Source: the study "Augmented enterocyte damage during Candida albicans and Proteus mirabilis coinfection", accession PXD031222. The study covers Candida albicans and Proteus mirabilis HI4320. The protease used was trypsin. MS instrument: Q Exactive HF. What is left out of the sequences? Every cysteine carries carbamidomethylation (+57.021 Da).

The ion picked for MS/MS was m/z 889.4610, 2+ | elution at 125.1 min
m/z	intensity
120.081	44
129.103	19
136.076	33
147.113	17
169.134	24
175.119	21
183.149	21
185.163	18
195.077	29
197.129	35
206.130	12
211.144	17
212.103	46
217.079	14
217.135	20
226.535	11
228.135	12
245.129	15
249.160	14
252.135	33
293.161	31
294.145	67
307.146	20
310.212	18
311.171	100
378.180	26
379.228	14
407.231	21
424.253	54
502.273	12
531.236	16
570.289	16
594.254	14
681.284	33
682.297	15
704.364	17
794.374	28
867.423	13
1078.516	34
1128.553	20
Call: NPVLYLGGGIISSEACK
ID confidence: 0.99
Chemical formula: C78H128N20O25S
Mass error: -0.3 ppm
Explained intensity: 66%
Bonds covered: 10 of 16
Protein match: Acetolactate synthase (ilvB, B4EWB2)
Protein's organism: Proteus mirabilis
Precursor neutral mass: 1776.907 Da
Residues whose order the peaks leave open: N1-P2, Y5-L6, G7-I10, S13-E14
Assignments:
311.171 → b3+
294.145 → b3-NH3+
424.253 → b4+
212.103 → b2+
197.129 → int(PV)
1078.516 → y11+
681.284 → y6+
136.076 → immonium Y
293.161 → b3-H2O+
195.077 → b2-NH3+
794.374 → y7+
378.180 → y3+
169.134 → int(PV-CO)
407.231 → b4-NH3+
307.146 → y2+
129.103 → y1-H2O+
310.212 → int(PVL)
147.113 → y1+
570.289 → b5-NH3+
594.254 → y5+
228.135 → int(LGG)